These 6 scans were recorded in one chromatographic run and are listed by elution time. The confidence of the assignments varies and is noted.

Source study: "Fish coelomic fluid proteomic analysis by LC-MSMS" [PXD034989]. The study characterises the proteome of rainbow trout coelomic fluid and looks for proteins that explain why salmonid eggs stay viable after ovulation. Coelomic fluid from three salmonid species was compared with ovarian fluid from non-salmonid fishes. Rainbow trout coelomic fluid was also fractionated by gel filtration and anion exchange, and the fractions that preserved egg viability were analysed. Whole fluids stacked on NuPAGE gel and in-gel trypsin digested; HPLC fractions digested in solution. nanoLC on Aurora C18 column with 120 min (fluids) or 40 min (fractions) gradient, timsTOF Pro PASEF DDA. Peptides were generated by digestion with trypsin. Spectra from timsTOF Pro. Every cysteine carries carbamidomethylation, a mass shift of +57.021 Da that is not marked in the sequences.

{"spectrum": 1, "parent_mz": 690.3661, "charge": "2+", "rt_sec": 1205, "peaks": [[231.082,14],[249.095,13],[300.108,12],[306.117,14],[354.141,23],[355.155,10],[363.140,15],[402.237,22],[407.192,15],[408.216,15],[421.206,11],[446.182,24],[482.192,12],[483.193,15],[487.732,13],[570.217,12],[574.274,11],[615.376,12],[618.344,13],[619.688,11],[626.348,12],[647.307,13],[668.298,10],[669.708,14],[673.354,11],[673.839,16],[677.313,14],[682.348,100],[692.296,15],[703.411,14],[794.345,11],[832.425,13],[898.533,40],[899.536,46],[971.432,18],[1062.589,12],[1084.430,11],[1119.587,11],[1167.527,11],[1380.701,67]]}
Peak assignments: 898.533 y8 | 354.141 b3 +EHS | 482.192 b4 +Q | 249.095 b2-H2O | 487.732 b9-H2O++
Ranking:
#1 EHSQPVTVNLQK | tentative

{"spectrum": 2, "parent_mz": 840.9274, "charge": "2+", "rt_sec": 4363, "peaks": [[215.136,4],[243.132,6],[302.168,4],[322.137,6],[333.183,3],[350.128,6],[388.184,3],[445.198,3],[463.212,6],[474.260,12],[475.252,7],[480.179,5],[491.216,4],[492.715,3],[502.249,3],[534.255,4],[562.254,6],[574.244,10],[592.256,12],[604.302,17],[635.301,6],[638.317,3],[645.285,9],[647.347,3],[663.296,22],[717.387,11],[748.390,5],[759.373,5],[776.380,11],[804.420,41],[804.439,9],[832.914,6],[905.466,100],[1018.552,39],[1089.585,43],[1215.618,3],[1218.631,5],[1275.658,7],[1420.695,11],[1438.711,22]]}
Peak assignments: 333.183 y3 +TGR | 604.302 y6 +EAA | 717.387 y7 +L | 804.420 y8 +S | 905.466 y9 +T | 1018.552 y10 +I | 1089.585 y11 +A | 1218.631 y12 +E | 1275.658 y13 +G | 1438.711 y14 +Y | 243.132 b2 +EI | 463.212 b4 +YG | 592.256 b5 +E | 663.296 b6 +A | 776.380 b7 +I | 1420.695 y14-H2O | 388.184 b3-H2O | 574.244 b5-H2O | 645.285 b6-H2O | 215.136 a2 | 635.301 a6 | 302.168 int(ITS)
Ranking:
#1 EIYGEAITSLEAATGR | firm
Modified residues: none | Elemental formula: C72H117N19O27 | Bonds covered: 10 of 15 | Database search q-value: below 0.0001

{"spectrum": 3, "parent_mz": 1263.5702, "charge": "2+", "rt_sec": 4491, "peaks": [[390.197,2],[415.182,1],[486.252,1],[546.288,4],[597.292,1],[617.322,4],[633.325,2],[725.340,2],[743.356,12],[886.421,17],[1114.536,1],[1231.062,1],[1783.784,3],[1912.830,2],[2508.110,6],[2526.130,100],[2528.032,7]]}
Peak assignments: 390.197 y3 +DQK | 546.288 y5 +GV | 617.322 y6 +A | 886.421 y9 +PGD | 1114.536 y11 +DL | 1783.784 y16 | 743.356 b7 | 597.292 b6-H2O | 725.340 b7-H2O | 2526.130 parent | 415.182 int(DIDA)
Ranking:
#1 VDIDATQPFDYM[Oxidation]DLPGDAGVDQK | good
Modified residues: oxidation on M12 | Elemental formula: C109H164N26O41S | Bonds covered: 6 of 22 | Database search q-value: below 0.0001

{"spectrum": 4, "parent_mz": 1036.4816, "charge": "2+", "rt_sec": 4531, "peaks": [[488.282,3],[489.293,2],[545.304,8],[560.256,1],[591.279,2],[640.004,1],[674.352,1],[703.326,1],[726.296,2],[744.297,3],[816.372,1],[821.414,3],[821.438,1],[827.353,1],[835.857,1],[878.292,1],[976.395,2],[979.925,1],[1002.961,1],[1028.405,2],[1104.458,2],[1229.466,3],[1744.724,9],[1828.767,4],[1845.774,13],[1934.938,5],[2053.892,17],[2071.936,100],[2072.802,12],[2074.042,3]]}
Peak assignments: 488.282 y4 | 545.304 y5 +G | 674.352 y6 +E | 821.414 y7 +F | 1744.724 y16 | 1845.774 y17 +T | 979.925 y18++ +I | 816.372 b8 | 976.395 b9 +C | 1104.458 b11 +GA | 835.857 y15-NH3++ | 1828.767 y17-NH3 | 2071.936 parent
Ranking:
#1 LITGSDDNCGAFFEGPPFK | firm
Modified residues: only the fixed ones | Elemental formula: C93H134N22O30S | Bonds covered: 10 of 18 | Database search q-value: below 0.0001

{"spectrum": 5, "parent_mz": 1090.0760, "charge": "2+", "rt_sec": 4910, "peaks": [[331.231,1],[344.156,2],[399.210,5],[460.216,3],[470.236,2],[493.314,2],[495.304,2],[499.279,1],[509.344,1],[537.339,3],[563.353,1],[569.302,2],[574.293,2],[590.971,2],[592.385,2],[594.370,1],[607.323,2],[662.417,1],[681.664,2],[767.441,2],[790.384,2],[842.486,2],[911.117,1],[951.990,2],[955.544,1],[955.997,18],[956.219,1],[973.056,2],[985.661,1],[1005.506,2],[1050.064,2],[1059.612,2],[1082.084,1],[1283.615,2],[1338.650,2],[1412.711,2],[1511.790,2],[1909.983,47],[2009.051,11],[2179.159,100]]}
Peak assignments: 331.231 y3 +ALK | 1412.711 y12 | 1511.790 y13 +V | 1909.983 y17 | 2009.051 y18 +V | 537.339 b6 | 767.441 b8 +MV | 509.344 a6 | 2179.159 parent
Ranking:
#1 AVVPGLMVATM[Oxidation]YTVHVYALK | good
Modified residues: oxidation on M11 | Elemental formula: C101H163N23O26S2 | Bonds covered: 6 of 19 | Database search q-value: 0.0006

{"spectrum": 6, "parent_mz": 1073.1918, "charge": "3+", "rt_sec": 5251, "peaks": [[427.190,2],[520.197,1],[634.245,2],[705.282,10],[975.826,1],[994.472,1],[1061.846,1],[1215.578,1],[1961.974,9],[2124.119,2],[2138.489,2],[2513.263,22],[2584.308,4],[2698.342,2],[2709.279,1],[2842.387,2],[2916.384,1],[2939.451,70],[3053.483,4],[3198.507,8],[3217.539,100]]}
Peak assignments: 2124.119 y18 | 2513.263 y21 +PYE | 2584.308 y22 +A | 2698.342 y23 +N | 2842.387 y25 +GS | 2939.451 y26 +P | 520.197 b5 | 634.245 b6 +N | 705.282 b7 +A | 3217.539 parent | 427.190 int(PGSNA)
Ranking:
#1 YDPGSNAPYEIENGVVWLTYRPADYSLK | tentative